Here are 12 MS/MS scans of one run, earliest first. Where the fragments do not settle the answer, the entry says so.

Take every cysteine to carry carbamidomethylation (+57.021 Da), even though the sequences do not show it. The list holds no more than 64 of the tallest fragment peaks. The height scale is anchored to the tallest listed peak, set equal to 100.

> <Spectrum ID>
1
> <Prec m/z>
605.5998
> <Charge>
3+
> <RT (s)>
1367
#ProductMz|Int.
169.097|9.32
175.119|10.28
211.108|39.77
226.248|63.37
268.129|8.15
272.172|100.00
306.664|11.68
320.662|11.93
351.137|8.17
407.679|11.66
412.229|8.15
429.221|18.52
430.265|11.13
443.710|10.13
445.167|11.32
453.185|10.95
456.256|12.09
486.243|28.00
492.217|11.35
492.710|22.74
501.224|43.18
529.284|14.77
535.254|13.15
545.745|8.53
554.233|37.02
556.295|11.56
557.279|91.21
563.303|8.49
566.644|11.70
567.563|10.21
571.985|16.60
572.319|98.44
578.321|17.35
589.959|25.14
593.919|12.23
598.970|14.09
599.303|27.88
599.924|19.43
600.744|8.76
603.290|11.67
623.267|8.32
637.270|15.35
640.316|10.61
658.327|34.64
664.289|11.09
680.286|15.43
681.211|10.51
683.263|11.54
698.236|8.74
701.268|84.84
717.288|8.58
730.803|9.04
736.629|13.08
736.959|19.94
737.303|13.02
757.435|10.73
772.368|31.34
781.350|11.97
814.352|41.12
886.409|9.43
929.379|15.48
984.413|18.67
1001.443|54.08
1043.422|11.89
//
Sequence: RNSAGATNNDIM[+15.9949]TT[+79.9663]PR (prob. 99%)
What each peak is: y_2 (272.172); b_6 (557.279); y_5 (701.268); b_10 (1001.443); b_10^2+ (501.224); y_6 (814.352); y_4 (554.233); b_7 (658.327); b_8 (772.368); b_5 (486.243); b_10-NH3^2+ (492.710); precursor-NH3^3+ (599.924); b_10-NH3 (984.413); b_4 (429.221); y_7 (929.379); y_5-CH4SO (637.270); a_6 (529.284); y_4-H3PO4 (456.256); b_7-H2O^2+ (320.662); y_8 (1043.422); y_5-H3PO4 (603.290); y_6^2+ (407.679); y_5-H2O (683.263); b_10-H2O^2+ (492.217); TNND internal (445.167); y_3 (453.185); b_7-H2O (640.316); y_1 (175.119); b_9^2+ (443.710); b_9 (886.409); y_5^2+ (351.137)

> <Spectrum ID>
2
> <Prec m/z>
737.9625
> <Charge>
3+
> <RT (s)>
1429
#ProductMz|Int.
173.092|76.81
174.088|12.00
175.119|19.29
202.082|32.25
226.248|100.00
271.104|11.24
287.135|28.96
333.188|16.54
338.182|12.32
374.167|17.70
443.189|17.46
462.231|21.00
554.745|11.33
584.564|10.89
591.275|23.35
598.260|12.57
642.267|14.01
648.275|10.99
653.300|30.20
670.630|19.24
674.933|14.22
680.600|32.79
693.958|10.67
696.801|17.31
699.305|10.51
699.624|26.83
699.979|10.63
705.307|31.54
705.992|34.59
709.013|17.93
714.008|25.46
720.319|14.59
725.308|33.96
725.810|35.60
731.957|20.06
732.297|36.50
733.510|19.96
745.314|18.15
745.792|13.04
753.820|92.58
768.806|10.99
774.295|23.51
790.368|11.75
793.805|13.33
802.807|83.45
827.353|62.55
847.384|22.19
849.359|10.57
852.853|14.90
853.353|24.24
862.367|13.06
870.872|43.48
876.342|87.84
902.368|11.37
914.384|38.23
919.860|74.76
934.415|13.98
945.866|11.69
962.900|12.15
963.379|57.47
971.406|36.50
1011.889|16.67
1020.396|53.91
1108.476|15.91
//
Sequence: TANSSFGGS[+79.9663]QSSSSGHNNSYR (prob. 85%); alternatively TANSSFGGSQS[+79.9663]SSSGHNNSYR (prob. 15%)
Too few site-determining ions to place the modification firmly.
What each peak is, taking the likeliest candidate: y_15-H3PO4^2+ (753.820); y_16^2+ (876.342); y_15^2+ (802.807); b_2 (173.092); y_17^2+ (919.860); y_16-H3PO4^2+ (827.353); y_18^2+ (963.379); y_19^2+ (1020.396); y_17-H3PO4^2+ (870.872); y_18-H3PO4^2+ (914.384); precursor-H2O^3+ 13C (732.297); y_19-H3PO4^2+ (971.406); y_14-H3PO4^2+ 13C (725.810); y_14-H3PO4^2+ (725.308); y_19^3+ (680.600); NS internal (202.082); precursor-H3PO4^3+ (705.307); y_5 (653.300); b_3 (287.135); y_14^2+ (774.295); y_7 (847.384); precursor-H2O^3+ (731.957); y_1 (175.119); b_4 (374.167); b_5-H2O (443.189); y_13-H3PO4^2+ (696.801); y_19-NH3^2+ (1011.889); y_10 (1108.476); y_8 (934.415); y_15-H2O^2+ (793.805); y_13^2+ (745.792); y_11^2+ (598.260); y_2 (338.182); NS-CO internal (174.088); y_6 (790.368); y_10^2+ (554.745)

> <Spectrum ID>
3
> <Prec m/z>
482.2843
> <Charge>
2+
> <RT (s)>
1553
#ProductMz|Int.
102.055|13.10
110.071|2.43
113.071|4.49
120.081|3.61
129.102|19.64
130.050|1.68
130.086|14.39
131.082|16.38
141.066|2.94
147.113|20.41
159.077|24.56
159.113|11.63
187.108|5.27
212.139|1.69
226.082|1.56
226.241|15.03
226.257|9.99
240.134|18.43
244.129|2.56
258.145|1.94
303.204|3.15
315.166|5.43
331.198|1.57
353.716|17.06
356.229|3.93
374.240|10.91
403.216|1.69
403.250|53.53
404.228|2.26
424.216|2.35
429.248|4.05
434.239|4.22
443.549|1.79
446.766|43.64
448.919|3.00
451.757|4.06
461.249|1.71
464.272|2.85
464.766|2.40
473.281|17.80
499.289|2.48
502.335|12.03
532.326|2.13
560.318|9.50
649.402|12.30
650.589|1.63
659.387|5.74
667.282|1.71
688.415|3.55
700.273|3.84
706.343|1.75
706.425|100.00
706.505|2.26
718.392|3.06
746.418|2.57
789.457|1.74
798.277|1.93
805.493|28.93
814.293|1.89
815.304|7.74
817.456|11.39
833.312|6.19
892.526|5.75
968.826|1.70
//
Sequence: ASVGFKAGVK (prob. 99%)
What each peak is: y_7 (706.425); y_8^2+ (403.250); y_9^2+ (446.766); y_8 (805.493); b_2 (159.077); y_1 (147.113); y_1-H2O (129.102); b_3-H2O (240.134); precursor-H2O^2+ (473.281); y_7^2+ (353.716); a_2 (131.082); y_1-NH3 (130.086); y_6 (649.402); y_5 (502.335); SV-CO internal (159.113); b_9 (817.456); y_4 (374.240); y_9 (892.526); b_4 (315.166); SV internal (187.108); y_4-H2O (356.229); imm(F) (120.081); y_3 (303.204); b_8 (718.392); b_2-H2O (141.066); SVG internal (244.129); GFKA internal (404.228); b_3 (258.145); a_9 (789.457)

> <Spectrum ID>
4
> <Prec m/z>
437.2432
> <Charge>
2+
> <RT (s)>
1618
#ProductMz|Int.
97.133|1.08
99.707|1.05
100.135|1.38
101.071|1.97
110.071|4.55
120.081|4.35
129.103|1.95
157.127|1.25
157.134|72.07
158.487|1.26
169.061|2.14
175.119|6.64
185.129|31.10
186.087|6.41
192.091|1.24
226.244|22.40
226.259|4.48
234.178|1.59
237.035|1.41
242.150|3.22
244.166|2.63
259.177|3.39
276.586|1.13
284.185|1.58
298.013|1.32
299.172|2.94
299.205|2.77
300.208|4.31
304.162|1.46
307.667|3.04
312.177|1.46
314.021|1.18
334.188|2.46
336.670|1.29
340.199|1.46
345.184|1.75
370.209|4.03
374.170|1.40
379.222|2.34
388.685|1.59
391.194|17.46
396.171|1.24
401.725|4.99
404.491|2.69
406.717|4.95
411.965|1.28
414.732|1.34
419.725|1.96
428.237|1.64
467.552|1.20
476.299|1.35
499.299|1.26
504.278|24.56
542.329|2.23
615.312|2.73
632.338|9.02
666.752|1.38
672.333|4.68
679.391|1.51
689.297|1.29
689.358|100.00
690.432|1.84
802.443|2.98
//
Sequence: ALGQISER (prob. 99%)
What each peak is: y_6 (689.358); a_2 (157.134); b_2 (185.129); y_4 (504.278); y_3 (391.194); y_5 (632.338); y_1 (175.119); GQ internal (186.087); y_7^2+ (401.725); y_6-NH3 (672.333); b_4 (370.209); b_3 (242.150); y_5-H2O^2+ (307.667); y_7 (802.443); LGQ internal (299.172); y_5-NH3 (615.312); imm(Q) (101.071); y_6^2+ (345.184); precursor-H2O^2+ (428.237); y_2 (304.162); y_3-NH3 (374.170); y_6-NH3^2+ (336.670)

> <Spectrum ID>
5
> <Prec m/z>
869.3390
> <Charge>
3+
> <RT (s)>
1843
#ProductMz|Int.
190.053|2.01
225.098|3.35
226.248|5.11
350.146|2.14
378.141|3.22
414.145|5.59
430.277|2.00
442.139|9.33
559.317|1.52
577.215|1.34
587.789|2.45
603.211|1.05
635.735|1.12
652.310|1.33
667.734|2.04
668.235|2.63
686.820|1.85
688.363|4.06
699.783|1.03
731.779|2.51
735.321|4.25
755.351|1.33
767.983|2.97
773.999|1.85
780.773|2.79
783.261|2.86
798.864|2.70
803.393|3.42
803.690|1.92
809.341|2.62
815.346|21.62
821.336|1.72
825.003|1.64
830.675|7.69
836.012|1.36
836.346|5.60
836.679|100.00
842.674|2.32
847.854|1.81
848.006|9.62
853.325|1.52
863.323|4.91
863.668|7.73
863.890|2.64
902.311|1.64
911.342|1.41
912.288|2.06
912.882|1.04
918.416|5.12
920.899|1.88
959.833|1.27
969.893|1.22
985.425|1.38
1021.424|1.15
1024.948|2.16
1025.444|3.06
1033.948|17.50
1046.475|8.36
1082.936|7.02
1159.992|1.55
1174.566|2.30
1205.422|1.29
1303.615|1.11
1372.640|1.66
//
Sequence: [+42.0106]-M[+15.9949]DHPEDESHS[+79.9663]EKQDDEEALAR (prob. 98%)
What each peak is: precursor-H3PO4^3+ (836.679); y_18-H3PO4^2+ (1033.948); precursor-CH4SO^3+ (848.006); b_3 (442.139); y_9 (1046.475); precursor-NH3^3+ (863.668); y_18^2+ (1082.936); a_3 (414.145); y_8 (918.416); y_6 (688.363); y_7 (803.393); SH internal (225.098); b_3-CH4SO (378.141); y_19^3+ (767.983); b_6 (783.261); b_12^2+ (780.773); y_14-H3PO4^2+ (798.864); b_5 (668.235); b_12-H3PO4^2+ (731.779); y_10^2+ (587.789); y_10 (1174.566); DHP internal (350.146); b_11-H3PO4^2+ (667.734); b_1 (190.053); y_4 (430.277); y_16-H3PO4^2+ (920.899); y_12-H3PO4^2+ (686.820); y_14^2+ (847.854); y_12-H3PO4 (1372.640); b_14^2+ (902.311); y_20-H3PO4^2+ (1159.992); b_14-H3PO4^2+ (853.325); y_5 (559.317); y_17-H3PO4^2+ (985.425); y_13-H3PO4^2+ (755.351); y_11^2+ (652.310); b_10-H3PO4 (1205.422); b_15^2+ (959.833); y_16^2+ (969.893); y_11 (1303.615); b_10-H3PO4^2+ (603.211)

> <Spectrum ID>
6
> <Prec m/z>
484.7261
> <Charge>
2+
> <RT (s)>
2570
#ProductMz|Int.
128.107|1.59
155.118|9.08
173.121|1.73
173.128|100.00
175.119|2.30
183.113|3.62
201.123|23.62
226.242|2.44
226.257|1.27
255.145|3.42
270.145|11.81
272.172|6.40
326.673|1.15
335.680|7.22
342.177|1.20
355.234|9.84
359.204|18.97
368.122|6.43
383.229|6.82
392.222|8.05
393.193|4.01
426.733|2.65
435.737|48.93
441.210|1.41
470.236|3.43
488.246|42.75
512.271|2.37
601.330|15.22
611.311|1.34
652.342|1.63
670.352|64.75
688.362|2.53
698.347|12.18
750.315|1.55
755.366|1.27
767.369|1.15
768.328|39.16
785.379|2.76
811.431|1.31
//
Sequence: SIS[+79.9663]IESPR (prob. 99%)
What each peak is: a_2 (173.128); y_6-H3PO4 (670.352); precursor-H3PO4^2+ (435.737); y_4 (488.246); y_6 (768.328); b_2 (201.123); y_3 (359.204); y_5 (601.330); b_3-H3PO4 (270.145); y_7-H3PO4^2+ (392.222); y_6-H3PO4^2+ (335.680); b_4-H3PO4 (383.229); b_3 (368.122); y_2 (272.172); b_2-H2O (183.113); y_4-H2O (470.236); y_2-NH3 (255.145); b_5-H3PO4 (512.271); y_1 (175.119); y_6-H2O (750.315); y_7^2+ (441.210); y_3-NH3 (342.177)

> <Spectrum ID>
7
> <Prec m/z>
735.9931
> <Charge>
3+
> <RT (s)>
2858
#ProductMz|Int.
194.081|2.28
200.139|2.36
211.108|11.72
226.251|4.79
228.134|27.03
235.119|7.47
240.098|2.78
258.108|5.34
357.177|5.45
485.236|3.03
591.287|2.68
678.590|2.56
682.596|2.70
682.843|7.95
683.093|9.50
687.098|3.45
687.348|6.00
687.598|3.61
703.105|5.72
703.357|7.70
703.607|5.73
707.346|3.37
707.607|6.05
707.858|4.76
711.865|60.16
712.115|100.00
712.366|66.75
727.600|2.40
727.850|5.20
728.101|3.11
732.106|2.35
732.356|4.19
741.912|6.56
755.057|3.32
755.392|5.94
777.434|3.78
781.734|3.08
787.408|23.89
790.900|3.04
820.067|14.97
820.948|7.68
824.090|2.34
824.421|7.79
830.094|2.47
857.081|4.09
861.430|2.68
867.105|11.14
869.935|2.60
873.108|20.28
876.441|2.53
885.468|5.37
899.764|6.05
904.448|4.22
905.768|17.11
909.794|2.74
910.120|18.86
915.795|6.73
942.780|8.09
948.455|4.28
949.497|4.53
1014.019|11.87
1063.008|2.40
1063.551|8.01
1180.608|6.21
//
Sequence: STTTTVSSVHSPTTDQDFS[+79.9663]K (prob. 25%); alternatively STTTTVSSVHS[+79.9663]PTTDQDFSK (prob. 15%); alternatively anything else (prob. 60%)
Too few site-determining ions to place the modification firmly.
What each peak is, taking the likeliest candidate: b_6 (591.287)

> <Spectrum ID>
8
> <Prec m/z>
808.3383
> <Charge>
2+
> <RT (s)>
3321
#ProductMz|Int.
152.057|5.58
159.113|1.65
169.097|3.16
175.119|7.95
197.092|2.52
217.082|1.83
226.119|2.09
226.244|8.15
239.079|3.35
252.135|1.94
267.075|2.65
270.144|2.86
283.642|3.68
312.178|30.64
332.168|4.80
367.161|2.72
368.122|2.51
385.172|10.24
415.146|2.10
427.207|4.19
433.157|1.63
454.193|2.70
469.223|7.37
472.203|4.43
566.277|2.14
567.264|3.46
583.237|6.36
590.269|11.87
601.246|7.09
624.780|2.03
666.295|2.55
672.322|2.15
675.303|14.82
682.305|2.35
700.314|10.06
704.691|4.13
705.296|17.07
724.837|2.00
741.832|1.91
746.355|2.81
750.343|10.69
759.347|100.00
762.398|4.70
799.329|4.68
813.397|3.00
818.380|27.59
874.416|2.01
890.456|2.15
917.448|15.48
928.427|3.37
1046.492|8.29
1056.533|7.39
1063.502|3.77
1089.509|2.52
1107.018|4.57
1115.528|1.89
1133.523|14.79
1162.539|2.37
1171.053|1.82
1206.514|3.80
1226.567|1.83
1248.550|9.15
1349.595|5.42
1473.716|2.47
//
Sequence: S[+79.9663]VTDSEVLDYDHR (prob. 99%)
What each peak is: precursor-H3PO4^2+ (759.347); y_2 (312.178); y_6 (818.380); y_5 (705.296); y_7 (917.448); y_11^2+ (675.303); y_9 (1133.523); y_4 (590.269); b_4-H3PO4 (385.172); b_7-H3PO4 (700.314); y_10 (1248.550); y_8 (1046.492); y_1 (175.119); b_6-H3PO4 (601.246); y_11 (1349.595); precursor-H2O^2+ (799.329); b_5-H3PO4 (472.203); y_3 (427.207); b_11-H3PO4 (1206.514); y_9^2+ (567.264); b_9-H3PO4 (928.427); a_2 (239.079); b_2-H3PO4 (169.097); b_8-H3PO4 (813.397); b_3-H3PO4 (270.144); b_2 (267.075); y_11-H2O^2+ (666.295); b_3 (368.122); y_10^2+ (624.780); y_12^2+ (724.837); TD internal (217.082); TDSE internal (433.157)
Likely interfering peptide: HISMPPVQQSSSQQQDHLLSQQSQQNNR (4+, m/z 808.39): b_4 (469.223); b_5 (566.277); y_6 (746.355); b_7 (762.398); y_7 (874.416); b_8 (890.456); y_9 (1089.509)

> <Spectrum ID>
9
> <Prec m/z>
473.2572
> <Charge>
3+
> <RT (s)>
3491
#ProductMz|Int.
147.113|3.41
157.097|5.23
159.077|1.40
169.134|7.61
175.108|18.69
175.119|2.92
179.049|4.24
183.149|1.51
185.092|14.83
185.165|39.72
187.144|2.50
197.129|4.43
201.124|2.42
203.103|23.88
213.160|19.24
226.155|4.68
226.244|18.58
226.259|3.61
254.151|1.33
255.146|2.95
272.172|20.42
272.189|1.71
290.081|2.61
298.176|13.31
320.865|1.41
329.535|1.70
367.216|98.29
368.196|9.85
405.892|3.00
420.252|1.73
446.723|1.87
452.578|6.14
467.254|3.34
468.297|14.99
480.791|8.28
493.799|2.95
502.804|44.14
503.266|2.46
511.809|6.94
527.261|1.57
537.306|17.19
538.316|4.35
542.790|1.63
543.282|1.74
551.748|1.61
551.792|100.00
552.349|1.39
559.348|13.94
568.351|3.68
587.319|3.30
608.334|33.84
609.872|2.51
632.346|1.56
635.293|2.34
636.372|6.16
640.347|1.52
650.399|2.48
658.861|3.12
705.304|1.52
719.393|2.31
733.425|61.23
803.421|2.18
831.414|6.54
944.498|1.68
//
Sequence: TTIPIRTS[+79.9663]PVPR (prob. 98%)
What each peak is: y_9^2+ (551.792); y_9-H3PO4^2+ (502.804); y_10^2+ (608.334); b_2 (203.103); y_2 (272.172); a_2 (175.108); y_4 (468.297); b_2-H2O (185.092); y_10-H3PO4^2+ (559.348); b_3-H2O (298.176); y_9^3+ (368.196); PV-CO internal (169.134); PV internal (197.129); precursor-H2O^3+ (467.254); y_11^2+ (658.861); y_10^3+ (405.892); y_2-NH3 (255.146); y_1 (175.119); y_11-H3PO4^2+ (609.872); y_8^2+ (503.266); y_5 (635.293); y_7^2+ (446.723); y_9-NH3^2+ (543.282); y_9-H2O^2+ (542.790)

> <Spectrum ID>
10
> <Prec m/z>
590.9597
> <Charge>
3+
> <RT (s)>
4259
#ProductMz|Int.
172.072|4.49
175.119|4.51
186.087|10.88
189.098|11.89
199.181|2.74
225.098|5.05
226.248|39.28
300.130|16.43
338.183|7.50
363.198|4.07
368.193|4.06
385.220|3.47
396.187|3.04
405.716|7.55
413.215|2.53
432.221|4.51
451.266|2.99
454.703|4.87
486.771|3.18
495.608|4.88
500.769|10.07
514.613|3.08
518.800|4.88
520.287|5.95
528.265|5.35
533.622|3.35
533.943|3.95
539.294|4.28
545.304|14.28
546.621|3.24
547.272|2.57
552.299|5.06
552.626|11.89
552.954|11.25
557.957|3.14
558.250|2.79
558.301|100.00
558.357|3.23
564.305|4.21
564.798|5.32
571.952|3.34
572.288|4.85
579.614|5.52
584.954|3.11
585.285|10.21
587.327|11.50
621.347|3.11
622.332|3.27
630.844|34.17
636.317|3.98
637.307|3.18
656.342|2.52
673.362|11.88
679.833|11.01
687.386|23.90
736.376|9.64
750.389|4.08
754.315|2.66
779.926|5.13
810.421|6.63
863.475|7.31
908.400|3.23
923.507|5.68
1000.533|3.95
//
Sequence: GGGQISHLLHQLS[+79.9663]TSR (prob. 90%); alternatively GGGQISHLLHQLSTS[+79.9663]R (prob. 5%)
Too few site-determining ions to place the modification firmly.
What each peak is, taking the likeliest candidate: precursor-H3PO4^3+ (558.301); y_11-H3PO4^2+ (630.844); y_12-H3PO4^2+ (687.386); b_4 (300.130); y_5-H3PO4 (545.304); y_6-H3PO4 (673.362); y_10-H3PO4^2+ (587.327); y_11^2+ (679.833); GQ internal (186.087); precursor-NH3^3+ (585.285); b_10^2+ (500.769); y_12^2+ (736.376); y_7-H3PO4^2+ (405.716); ISH internal (338.183); b_9 (863.475); y_7-H3PO4 (810.421); y_8-H3PO4 (923.507); b_11^2+ (564.798); y_14-H3PO4^2+ (779.926); SH internal (225.098); y_9-H3PO4^2+ (518.800); y_7^2+ (454.703); y_15^3+ 13C (572.288); y_1 (175.119); y_4-H3PO4 (432.221); b_3 (172.072); b_8 (750.389); y_3 (363.198); y_10^2+ (636.317); b_10 (1000.533); y_13^3+ (533.943); a_5 (385.220); y_15^3+ (571.952); y_7 (908.400); b_7 (637.307); precursor-H2O^3+ (584.954); b_12^2+ (621.347); b_5-NH3 (396.187); ISHL internal (451.266); y_6-NH3 (754.315); b_5 (413.215)

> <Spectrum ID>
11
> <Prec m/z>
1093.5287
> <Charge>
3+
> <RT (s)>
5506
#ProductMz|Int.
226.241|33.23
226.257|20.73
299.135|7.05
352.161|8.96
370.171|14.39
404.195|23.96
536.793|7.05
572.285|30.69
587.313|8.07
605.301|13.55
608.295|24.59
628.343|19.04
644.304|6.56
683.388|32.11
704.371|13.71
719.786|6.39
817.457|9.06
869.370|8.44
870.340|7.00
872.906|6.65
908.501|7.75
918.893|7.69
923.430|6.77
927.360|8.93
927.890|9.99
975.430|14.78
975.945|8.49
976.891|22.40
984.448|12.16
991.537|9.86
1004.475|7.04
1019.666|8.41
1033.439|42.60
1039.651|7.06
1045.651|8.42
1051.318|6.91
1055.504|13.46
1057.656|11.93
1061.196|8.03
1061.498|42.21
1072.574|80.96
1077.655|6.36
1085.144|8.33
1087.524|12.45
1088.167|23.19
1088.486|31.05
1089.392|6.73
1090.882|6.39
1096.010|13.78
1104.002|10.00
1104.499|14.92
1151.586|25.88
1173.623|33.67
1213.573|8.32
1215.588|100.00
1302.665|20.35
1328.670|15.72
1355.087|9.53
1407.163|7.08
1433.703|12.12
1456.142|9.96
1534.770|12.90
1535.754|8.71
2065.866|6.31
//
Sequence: GVLYHIPQT[+79.9663]PSQSQQTMETPSAIVQSSQR (prob. 60%); alternatively GVLYHIPQTPS[+79.9663]QSQQTMETPSAIVQSSQR (prob. 15%); alternatively GVLYHIPQTPSQS[+79.9663]QQTMETPSAIVQSSQR (prob. 15%)
Too few site-determining ions to place the modification firmly.
What each peak is, taking the likeliest candidate: y_10 (1072.574); y_11 (1173.623); b_6 (683.388); y_12 (1302.665); b_19^2+ 13C (1104.499); y_6 (704.371); y_5 (605.301); y_14 (1534.770); precursor-H2O^3+ (1087.524); y_13 (1433.703); b_19^2+ (1104.002); b_9-H3PO4 (991.537); y_7 (817.457); y_11^2+ (587.313); b_8 (908.501); y_10^2+ (536.793); b_18-H3PO4^2+ (1004.475); b_16^2+ (923.430); b_15^2+ (872.906)

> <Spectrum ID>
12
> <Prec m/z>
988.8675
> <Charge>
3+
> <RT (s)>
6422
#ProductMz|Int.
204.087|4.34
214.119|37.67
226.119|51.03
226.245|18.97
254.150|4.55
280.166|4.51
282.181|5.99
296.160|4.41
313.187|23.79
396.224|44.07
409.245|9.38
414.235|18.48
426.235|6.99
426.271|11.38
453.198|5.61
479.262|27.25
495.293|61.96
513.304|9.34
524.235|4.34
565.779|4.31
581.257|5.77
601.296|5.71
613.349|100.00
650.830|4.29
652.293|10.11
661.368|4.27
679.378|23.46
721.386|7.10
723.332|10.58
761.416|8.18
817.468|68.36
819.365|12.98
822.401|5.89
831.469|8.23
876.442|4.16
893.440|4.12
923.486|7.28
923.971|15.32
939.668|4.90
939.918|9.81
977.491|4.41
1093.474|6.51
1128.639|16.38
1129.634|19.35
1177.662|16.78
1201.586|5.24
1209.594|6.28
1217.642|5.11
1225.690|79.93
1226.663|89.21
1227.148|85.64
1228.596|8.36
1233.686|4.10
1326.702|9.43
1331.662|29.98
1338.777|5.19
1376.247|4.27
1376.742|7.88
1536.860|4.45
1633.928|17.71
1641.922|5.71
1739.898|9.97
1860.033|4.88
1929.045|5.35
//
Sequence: NVVTVPTVKS[+79.9663]PEPPTLPPTVSAIAQSVR (prob. 85%); alternatively anything else (prob. 15%)
What each peak is: y_12^2+ (613.349); y_12 (1225.690); y_16^2+ (817.468); b_5-H2O (495.293); b_4-H2O (396.224); b_2 (214.119); b_12 (1331.662); b_3 (313.187); y_11 13C (1129.634); b_4 (414.235); y_16 (1633.928); y_23-H3PO4^2+ (1177.662); y_11 (1128.639); PTVK internal (426.271); b_16 (1739.898); y_25^2+ (1326.702); PPTL internal (409.245); b_5 (513.304); y_8 (831.469); y_26^2+ 13C (1376.742); b_16-H3PO4 (1641.922); y_19-H3PO4 (1929.045); y_13 (1338.777); y_23-H2O^2+ (1217.642); y_18 (1860.033); b_3-NH3 (296.160); y_26^2+ (1376.247); b_12-H3PO4 (1233.686)

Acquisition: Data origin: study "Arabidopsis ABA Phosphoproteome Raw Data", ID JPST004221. Taxonomy: Arabidopsis thaliana. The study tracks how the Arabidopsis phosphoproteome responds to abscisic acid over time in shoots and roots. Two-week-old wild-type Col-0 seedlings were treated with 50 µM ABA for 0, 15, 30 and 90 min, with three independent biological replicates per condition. Experimental condition: strain: Col-0; genotype: wild type; material: shoot; treatment: abscisic acid (ABA); dose: 50 µM; time: 90 min; extract: phosphopeptide enrichment (HAMMOC). Proteins were proteolysed with trypsin. The peptide ions were fragmented by HCD; the mass spectrometer was Q Exactive.